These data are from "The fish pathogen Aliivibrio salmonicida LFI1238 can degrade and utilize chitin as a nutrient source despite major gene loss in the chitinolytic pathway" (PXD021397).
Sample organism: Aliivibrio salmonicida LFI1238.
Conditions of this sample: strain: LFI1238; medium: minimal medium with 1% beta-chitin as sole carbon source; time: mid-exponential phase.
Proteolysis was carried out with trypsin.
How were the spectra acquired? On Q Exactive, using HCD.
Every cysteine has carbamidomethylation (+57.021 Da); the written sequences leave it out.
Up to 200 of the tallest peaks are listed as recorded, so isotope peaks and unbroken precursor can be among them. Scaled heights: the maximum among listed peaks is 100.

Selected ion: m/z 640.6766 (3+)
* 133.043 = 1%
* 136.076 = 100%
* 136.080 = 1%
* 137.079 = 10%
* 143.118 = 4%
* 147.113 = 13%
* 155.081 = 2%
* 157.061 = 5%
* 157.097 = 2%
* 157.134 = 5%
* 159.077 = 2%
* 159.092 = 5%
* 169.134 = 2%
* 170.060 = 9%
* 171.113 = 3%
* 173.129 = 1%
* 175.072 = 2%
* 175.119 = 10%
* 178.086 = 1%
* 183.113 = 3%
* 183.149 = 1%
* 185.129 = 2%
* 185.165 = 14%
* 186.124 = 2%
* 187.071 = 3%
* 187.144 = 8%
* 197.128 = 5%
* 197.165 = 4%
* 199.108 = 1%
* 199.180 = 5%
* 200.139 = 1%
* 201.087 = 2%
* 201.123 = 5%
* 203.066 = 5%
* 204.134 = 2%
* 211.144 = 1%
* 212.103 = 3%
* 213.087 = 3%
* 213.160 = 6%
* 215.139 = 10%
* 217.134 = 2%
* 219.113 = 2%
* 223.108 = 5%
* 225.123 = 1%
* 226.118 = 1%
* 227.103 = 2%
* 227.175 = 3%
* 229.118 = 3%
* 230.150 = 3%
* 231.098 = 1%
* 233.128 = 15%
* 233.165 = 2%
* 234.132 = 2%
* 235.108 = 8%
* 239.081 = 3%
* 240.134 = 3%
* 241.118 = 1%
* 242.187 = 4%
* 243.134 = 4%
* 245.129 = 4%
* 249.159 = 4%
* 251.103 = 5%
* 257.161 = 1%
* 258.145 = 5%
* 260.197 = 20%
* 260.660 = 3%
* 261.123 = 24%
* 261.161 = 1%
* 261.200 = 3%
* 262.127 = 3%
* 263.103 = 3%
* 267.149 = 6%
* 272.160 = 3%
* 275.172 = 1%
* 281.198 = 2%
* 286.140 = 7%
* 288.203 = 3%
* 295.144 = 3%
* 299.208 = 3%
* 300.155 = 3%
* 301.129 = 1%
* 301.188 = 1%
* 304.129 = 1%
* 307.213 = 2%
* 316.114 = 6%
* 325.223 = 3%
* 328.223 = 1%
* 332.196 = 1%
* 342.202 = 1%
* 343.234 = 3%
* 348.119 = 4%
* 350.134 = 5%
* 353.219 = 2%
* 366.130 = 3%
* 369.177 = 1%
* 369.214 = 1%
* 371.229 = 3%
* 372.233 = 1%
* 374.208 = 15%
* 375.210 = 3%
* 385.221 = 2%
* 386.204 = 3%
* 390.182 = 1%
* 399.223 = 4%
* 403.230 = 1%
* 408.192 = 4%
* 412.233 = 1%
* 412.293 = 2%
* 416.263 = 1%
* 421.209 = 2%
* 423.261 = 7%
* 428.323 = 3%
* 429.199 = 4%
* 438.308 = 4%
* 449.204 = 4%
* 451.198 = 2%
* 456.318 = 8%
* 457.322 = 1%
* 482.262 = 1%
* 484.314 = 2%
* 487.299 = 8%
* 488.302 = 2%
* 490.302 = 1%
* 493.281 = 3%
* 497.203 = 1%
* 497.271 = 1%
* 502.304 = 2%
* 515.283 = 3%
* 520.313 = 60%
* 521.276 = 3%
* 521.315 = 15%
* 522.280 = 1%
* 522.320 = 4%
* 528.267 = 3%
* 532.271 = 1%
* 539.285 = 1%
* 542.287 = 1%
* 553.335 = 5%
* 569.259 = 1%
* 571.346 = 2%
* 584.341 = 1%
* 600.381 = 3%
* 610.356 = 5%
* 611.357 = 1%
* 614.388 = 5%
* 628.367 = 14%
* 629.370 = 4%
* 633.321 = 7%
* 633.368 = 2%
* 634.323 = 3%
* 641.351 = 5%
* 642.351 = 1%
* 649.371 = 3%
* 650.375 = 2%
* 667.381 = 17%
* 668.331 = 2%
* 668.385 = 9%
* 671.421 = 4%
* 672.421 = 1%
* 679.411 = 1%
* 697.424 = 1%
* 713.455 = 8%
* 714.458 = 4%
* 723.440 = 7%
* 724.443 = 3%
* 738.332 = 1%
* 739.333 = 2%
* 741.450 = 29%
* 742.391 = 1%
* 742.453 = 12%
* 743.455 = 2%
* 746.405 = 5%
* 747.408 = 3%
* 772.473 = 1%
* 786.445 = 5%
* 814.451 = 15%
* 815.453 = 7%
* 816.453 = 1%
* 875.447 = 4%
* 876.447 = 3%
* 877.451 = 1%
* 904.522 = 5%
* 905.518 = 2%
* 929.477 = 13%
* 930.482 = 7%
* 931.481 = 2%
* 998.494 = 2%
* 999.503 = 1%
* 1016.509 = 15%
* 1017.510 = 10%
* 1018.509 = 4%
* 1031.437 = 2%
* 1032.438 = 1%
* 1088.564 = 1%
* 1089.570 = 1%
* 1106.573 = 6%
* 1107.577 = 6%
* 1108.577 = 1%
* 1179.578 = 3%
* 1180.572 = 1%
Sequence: KTIIN[Deamidated]GLYSDFFPYLK (high, 95%)
Chemical formula: C94H138N18O25
Theoretical neutral mass: 1919.0081 Da
Precursor mass error: -0.0 ppm
Explained intensity: 71%
Cleavages seen: 14 of 15
Residues whose order the peaks leave open: K1-T2
Ion assignments: 136.076 = imm. Y | 137.079 = imm. Y M+1 | 143.118 = internal-GL-CO | 147.113 = y1 | 171.113 = internal-GL | 175.072 = internal-SD-CO | 187.144 = internal-TI-CO | 197.128 = internal-TI-H2O | 199.180 = internal-II-CO | 201.123 = internal-IN[Deamidated]-CO | 203.066 = internal-SD | 215.139 = internal-TI | 217.134 = internal-FP-CO | 223.108 = internal-YS-CO | 227.175 = internal-II | 229.118 = internal-IN[Deamidated] | 230.150 = b2 | 233.128 = internal-PY-CO | 234.132 = internal-PY-CO M+1 | 235.108 = internal-DF-CO | 242.187 = y2-H2O | 245.129 = internal-FP | 251.103 = internal-YS | 260.197 = y2 | 260.660 = y4 2+ | 261.123 = internal-PY | 261.161 = y4 2+ M+1 | 262.127 = internal-PY M+1 | 263.103 = internal-DF | 267.149 = internal-FF-CO | 286.140 = internal-IN[Deamidated]G | 295.144 = internal-FF | 325.223 = b3-H2O | 328.223 = internal-TII | 342.202 = internal-IIN[Deamidated] | 343.234 = b3 | 348.119 = internal-YSD-H2O | 350.134 = internal-SDF | 366.130 = internal-YSD | 371.229 = b7 2+ | 374.208 = internal-PYL | 375.210 = internal-PYL M+1 | 399.223 = internal-IIN[Deamidated]G | 408.192 = internal-FPY | 421.209 = internal-GLYS | 423.261 = y3 | 428.323 = a4 | 438.308 = b4-H2O | 449.204 = internal-N[Deamidated]GLY | 456.318 = b4 | 457.322 = b4 M+1 | 497.203 = internal-SDFF | 502.304 = y4-H2O | 520.313 = y4 | 521.276 = internal-FPYL | 521.315 = y4 M+1 | 522.280 = internal-FPYL M+1 | 522.320 = y4 M+2 | 553.335 = b5-H2O | 571.346 = b5 | 610.356 = b6-H2O | 611.357 = b6-H2O M+1 | 628.367 = b6 | 629.370 = b6 M+1 | 667.381 = y5 | 668.385 = y5 M+1 | 713.455 = a7 | 714.458 = a7 M+1 | 723.440 = b7-H2O | 724.443 = b7-H2O M+1 | 741.450 = b7 | 742.453 = b7 M+1 | 743.455 = b7 M+2 | 814.451 = y6 | 815.453 = y6 M+1 | 816.453 = y6 M+2 | 904.522 = b8 | 905.518 = b8 M+1 | 929.477 = y7 | 930.482 = y7 M+1 | 931.481 = y7 M+2 | 998.494 = y8-H2O | 999.503 = y8-H2O M+1 | 1016.509 = y8 | 1017.510 = y8 M+1 | 1018.509 = y8 M+2 | 1088.564 = b10-H2O | 1089.570 = b10-H2O M+1 | 1106.573 = b10 | 1107.577 = b10 M+1 | 1108.577 = b10 M+2 | 1179.578 = y9 | 1180.572 = y9 M+1